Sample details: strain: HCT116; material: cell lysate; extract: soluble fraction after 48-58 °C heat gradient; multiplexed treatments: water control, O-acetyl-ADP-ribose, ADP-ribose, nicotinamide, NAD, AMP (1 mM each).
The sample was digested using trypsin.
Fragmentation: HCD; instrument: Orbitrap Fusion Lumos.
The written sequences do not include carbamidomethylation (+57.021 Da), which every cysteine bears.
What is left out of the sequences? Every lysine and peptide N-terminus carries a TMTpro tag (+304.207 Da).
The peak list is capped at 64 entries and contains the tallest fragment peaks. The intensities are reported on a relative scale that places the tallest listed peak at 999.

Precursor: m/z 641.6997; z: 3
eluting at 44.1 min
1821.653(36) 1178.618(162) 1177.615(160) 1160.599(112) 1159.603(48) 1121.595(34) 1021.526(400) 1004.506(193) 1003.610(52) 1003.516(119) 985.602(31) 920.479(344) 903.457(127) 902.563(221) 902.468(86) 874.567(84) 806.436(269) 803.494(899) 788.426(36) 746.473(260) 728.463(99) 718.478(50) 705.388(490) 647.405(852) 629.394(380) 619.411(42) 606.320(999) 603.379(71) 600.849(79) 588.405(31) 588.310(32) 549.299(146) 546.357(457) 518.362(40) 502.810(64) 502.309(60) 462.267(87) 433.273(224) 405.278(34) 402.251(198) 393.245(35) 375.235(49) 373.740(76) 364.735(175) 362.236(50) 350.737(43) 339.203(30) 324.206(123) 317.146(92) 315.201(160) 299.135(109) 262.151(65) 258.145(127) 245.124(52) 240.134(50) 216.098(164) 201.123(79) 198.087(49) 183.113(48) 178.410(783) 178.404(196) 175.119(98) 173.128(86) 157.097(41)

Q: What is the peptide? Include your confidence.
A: GALTVGVTNTVGSSISR
How sure: 0.99

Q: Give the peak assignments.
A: 606.320 [y6+]; 803.494 [b6+]; 647.405 [b4+]; 705.388 [y7+]; 546.357 [b3+]; 1021.526 [y10+]; 629.394 [b4-H2O+]; 920.479 [y9+]; 806.436 [y8+]; 746.473 [b5+]; 433.273 [b2+]; 902.563 [b7+]; 1004.506 [y10-NH3+]; 216.098 [internal TN]; 1178.618 [y12+ isotope]; 1177.615 [y12+]; 549.299 [y5+]; 258.145 [internal TVG]; 903.457 [y9-NH3+]; 1003.516 [y10-H2O+]; 1160.599 [y12-NH3+]; 299.135 [internal TNT-H2O]; 728.463 [b5-H2O+]; 175.119 [y1+]; 317.146 [internal TNT]; 462.267 [y4+]; 902.468 [y9-H2O+]; 173.128 [internal TV-CO]; 874.567 [a7+]; 201.123 [internal TV]; 262.151 [y2+]; 245.124 [y2-NH3+]; 1003.610 [b8+]; 240.134 [internal TVG-H2O]; 718.478 [a5+]; 362.236 [b1+]; 198.087 [internal TN-H2O]; 375.235 [y3+]; 1159.603 [y12-H2O+]; 183.113 [internal TV-H2O]; 619.411 [a4+]; 157.097 [internal VG]; 518.362 [a3+]; 788.426 [y8-H2O+]; 405.278 [a2+]; 588.310 [y6-H2O+]; 985.602 [b8-H2O+]

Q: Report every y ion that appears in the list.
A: y1, y2, y3, y4, y5, y6, y7, y8, y9, y10 and y12.